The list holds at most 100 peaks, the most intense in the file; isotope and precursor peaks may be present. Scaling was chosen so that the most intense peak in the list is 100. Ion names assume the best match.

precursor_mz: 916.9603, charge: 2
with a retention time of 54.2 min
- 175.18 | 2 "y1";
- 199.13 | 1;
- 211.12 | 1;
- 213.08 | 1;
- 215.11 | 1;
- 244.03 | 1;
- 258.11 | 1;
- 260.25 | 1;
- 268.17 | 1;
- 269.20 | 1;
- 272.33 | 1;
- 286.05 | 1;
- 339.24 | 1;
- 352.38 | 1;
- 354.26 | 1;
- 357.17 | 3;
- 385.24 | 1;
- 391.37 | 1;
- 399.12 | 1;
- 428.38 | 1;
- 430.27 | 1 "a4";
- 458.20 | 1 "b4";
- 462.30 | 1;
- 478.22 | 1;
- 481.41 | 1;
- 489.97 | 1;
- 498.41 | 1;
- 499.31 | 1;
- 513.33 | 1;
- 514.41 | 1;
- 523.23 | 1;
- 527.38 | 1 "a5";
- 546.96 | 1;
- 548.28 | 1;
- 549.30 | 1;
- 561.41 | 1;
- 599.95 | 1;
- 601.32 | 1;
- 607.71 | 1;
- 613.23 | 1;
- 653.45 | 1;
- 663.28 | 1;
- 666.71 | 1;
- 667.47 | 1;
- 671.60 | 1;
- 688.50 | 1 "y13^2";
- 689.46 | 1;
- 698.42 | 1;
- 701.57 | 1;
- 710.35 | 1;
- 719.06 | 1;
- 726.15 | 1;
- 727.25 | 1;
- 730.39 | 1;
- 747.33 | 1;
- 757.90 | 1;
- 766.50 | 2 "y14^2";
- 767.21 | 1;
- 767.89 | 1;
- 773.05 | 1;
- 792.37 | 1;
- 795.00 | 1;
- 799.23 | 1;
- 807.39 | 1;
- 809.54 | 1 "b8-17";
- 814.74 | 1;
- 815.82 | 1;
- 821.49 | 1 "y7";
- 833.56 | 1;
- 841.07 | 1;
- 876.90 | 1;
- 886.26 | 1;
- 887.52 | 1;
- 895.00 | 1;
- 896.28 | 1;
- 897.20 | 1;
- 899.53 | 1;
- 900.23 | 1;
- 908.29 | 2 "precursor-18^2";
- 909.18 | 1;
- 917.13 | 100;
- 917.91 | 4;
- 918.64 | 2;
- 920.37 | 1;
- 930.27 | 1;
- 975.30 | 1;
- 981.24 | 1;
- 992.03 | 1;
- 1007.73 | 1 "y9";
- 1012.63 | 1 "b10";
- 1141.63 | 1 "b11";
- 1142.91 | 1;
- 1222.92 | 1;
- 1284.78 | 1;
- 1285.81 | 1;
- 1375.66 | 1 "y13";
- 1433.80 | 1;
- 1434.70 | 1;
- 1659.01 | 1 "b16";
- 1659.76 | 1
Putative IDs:
#1 SVDRPVTAADEALFADR: very strong, 98%
Formula: C78H125N23O28
Precursor error: -0.2 ppm
Share of listed intensity explained: 9%
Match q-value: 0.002
Order not fixed by the main ion series: S1-D3, P5-A8, A9-D10, A12-D16

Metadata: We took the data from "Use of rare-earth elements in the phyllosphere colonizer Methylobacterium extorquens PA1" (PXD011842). Species of origin: Methylorubrum extorquens PA1. Sample details: strain: PA1; material: bacterial cells; setting: in planta (Arabidopsis thaliana phyllosphere). Digestion was done with trypsin. The peptide ions were fragmented by HCD; the mass spectrometer was Orbitrap Fusion. The fragment scans are low resolution (about ±0.5 m/z).